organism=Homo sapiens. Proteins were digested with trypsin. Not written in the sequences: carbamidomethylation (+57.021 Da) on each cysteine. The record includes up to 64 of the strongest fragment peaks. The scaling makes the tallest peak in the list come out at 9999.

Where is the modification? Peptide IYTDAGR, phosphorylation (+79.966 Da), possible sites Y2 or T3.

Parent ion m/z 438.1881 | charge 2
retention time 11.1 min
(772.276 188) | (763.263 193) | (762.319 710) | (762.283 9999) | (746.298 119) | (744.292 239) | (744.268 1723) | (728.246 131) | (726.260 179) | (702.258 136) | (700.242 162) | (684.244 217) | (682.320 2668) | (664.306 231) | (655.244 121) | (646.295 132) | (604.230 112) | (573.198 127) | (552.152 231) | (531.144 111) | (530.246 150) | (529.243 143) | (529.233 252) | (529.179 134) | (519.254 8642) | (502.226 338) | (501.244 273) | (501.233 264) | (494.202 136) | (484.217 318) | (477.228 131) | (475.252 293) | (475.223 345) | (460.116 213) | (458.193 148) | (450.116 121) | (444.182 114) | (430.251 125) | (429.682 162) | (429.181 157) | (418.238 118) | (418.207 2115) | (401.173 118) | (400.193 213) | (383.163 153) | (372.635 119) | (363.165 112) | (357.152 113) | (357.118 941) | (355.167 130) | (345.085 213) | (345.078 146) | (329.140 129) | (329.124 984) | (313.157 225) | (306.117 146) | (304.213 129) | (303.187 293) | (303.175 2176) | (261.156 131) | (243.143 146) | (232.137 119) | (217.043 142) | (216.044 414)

ion(s): b2 at 357.118 and y5 at 519.254 | fits: Y2 | does not fit: T3. The modification is placed on Y2, which gives IY(+79.97)TDAGR.

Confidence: 0.99
Marked peaks: 762.283 = y6, 519.254 = y5, 303.175 = y3, 418.207 = y4, 744.268 = y6-18, 329.124 = a2, 357.118 = b2, 216.044 = imm(Y(ph)), 502.226 = y5-17, 501.244 = y5-18, 345.085 = int(Y(+79.97)T), 400.193 = y4-18, 429.682 = parent-18(2+)+i, 429.181 = parent-18(2+), 573.198 = b4, 232.137 = y2, 372.635 = y6-18(2+), 401.173 = y4-17